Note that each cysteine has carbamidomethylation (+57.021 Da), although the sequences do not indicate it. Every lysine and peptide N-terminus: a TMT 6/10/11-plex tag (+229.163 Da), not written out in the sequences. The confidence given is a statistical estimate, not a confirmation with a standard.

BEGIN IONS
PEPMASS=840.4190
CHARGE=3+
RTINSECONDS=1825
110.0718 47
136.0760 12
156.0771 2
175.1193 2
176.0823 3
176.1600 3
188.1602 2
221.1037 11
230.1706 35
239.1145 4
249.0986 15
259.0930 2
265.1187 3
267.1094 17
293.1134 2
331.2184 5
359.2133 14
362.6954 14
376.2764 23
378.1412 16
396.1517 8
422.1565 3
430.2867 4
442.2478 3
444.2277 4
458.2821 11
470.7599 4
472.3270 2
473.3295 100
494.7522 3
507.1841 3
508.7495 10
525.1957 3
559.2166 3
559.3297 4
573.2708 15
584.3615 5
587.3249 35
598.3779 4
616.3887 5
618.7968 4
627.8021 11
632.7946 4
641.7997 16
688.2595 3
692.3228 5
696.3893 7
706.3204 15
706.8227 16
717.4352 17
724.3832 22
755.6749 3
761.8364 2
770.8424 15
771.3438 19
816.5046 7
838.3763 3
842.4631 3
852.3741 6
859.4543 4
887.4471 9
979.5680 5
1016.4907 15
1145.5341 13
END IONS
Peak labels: 110.0718 -> immonium H, 136.0760 -> immonium Y, 230.1706 -> whole tag, 239.1145 -> int(EH-CO), 249.0986 -> int(EH-H2O), 259.0930 -> int(EE), 265.1187 -> int(YE-CO), 267.1094 -> int(EH), 293.1134 -> int(YE), 331.2184 -> a1, 359.2133 -> b1, 362.6954 -> b4 2+, 376.2764 -> y1, 378.1412 -> int(EEH-H2O), 396.1517 -> int(EEH), 422.1565 -> int(YEE), 430.2867 -> a2, 444.2277 -> b5 2+, 458.2821 -> b2, 473.3295 -> y2, 508.7495 -> b6 2+, 525.1957 -> int(EEHE), 559.2166 -> int(EHYE), 559.3297 -> a3, 573.2708 -> b7 2+, 587.3249 -> b3, 598.3779 -> y3-H2O, 616.3887 -> y3, 632.7946 -> b8-H2O 2+, 641.7997 -> b8 2+, 696.3893 -> a4, 706.3204 -> b9 2+, 706.8227 -> b9 2+ isotope, 717.4352 -> y4, 724.3832 -> b4, 761.8364 -> b10-H2O 2+, 770.8424 -> b10 2+, 771.3438 -> b10 2+ isotope, 816.5046 -> y5, 852.3741 -> b11 2+, 859.4543 -> a5, 887.4471 -> b5, 979.5680 -> y6, 1016.4907 -> b6, 1145.5341 -> b7
Potential peptides:
1) EVEHYEEHEEYVTE[Methyl]PK 0.90
Modified residues: methylation on E14
Calculated monoisotopic mass: 2518.2269 Da
Error: +3.3 ppm
Bond coverage: 15 of 15
Measured neutral mass: 2518.235 Da
Residues whose order the peaks leave open: none

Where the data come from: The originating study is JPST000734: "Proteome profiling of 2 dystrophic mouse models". The sample material stems from Mus musculus. Conditions of this sample: strain: C57BL/6 background; material: tibialis anterior muscle; health: mixed: healthy and Duchenne muscular dystrophy models; time: 80 weeks of age; multiplexed genotypes: wild type, mdx, mdx52 (3 mice each); fraction: IEF fraction 43. The sample was digested using trypsin. Recorded with HCD fragmentation (instrument: Q Exactive).